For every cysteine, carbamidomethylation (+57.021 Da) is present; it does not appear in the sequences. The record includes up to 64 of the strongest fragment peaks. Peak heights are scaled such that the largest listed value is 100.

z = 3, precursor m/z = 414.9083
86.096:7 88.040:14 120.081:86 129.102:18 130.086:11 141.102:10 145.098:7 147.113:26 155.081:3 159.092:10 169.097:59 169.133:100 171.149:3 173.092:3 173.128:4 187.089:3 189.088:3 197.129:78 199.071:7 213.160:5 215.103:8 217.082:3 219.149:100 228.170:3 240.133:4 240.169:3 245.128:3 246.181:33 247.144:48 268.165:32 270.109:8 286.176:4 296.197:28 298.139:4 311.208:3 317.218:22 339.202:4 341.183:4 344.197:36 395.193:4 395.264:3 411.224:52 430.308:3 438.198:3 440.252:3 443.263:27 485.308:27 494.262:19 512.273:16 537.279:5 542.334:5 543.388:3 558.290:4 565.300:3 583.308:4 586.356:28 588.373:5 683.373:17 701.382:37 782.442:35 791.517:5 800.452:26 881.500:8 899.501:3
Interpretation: VFPVVDTAPAVK (99%)
Calculated monoisotopic mass: 1241.7020 Da
Cleavages seen: 9 of 11
Protein: Uncharacterized protein (SMACR_07125, A0A8S8ZVD2)
Position in protein: 17-28
Species: Sordaria macrospora
Precursor neutral mass: 1241.703 Da
Annotation: 88.04 [imm. D], 120.08 [imm. F], 129.10 [y1-H2O], 130.09 [y1-NH3], 141.10 [int. AP-CO], 145.10 [int. TA-CO], 147.11 [y1], 155.08 [int. TA-H2O], 169.10 [int. AP], 169.13 [int. PV-CO], 173.09 [int. TA], 189.09 [int. DT-CO], 197.13 [int. PV], 199.07 [int. DT-H2O], 215.10 [int. VD], 217.08 [int. DT], 219.15 [a2], 228.17 [y2-H2O], 240.13 [int. APA], 245.13 [int. FP], 246.18 [y2], 247.14 [b2], 268.17 [int. PAV], 296.20 [int. PVV], 317.22 [y3], 339.20 [int. APAV], 341.18 [int. TAPA], 344.20 [b3], 411.22 [int. PVVD], 443.26 [b4], 485.31 [y5], 512.27 [int. PVVDT], 542.33 [b5], 583.31 [int. PVVDTA], 586.36 [y6], 683.37 [y7-H2O], 701.38 [y7], 782.44 [y8-H2O], 800.45 [y8], 881.50 [y9-H2O]

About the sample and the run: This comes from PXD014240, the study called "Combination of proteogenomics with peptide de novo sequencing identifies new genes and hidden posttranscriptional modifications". The origin of the sample is Sordaria macrospora. Sample conditions: strain: R19027 (wild type); genotype: wild type; genome: PRJNA391581; material: mycelium; time: 7 days; medium: BMM liquid medium; method: trypsin digestion, pH 8. The digesting enzyme was trypsin.